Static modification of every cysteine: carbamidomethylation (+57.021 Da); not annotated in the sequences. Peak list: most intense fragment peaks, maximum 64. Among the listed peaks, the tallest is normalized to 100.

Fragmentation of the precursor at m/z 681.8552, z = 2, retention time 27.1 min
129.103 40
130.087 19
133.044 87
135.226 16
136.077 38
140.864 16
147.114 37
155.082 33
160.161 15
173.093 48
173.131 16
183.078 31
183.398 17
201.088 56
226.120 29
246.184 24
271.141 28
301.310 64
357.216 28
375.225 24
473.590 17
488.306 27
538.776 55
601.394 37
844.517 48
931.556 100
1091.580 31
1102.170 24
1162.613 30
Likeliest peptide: EAACSSGVLLEVK
Posterior probability: 0.99
Other possibilities: n/a
Precursor error: +7.2 ppm
Backbone bonds with an ion: 9 of 12
Source protein: Follistatin (FST, P19883)
Protein positions: 299-311
Measured neutral mass: 1361.696 Da
Order taken from the database: E1-A2, S6-V8
Annotation: [(147.114, "y1"), (246.184, "y2"), (375.225, "y3"), (488.306, "y4"), (601.394, "y5"), (844.517, "y8"), (931.556, "y9"), (1091.580, "y10"), (1162.613, "y11"), (201.088, "b2"), (129.103, "y1-H2O"), (130.087, "y1-NH3"), (357.216, "y3-H2O"), (183.078, "b2-H2O"), (173.093, "a2"), (133.044, "imm C(cam)")]

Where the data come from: Source species: Homo sapiens. Sample details: material: explant culture medium; clinical group: normal (Collins grade 0-1); treatment: no treatment; time: pooled medium days 3-21; medium: low-glucose phenol red-free DMEM. Proteins were digested with trypsin. Which instrument and fragmentation? Q Exactive HF-X and HCD.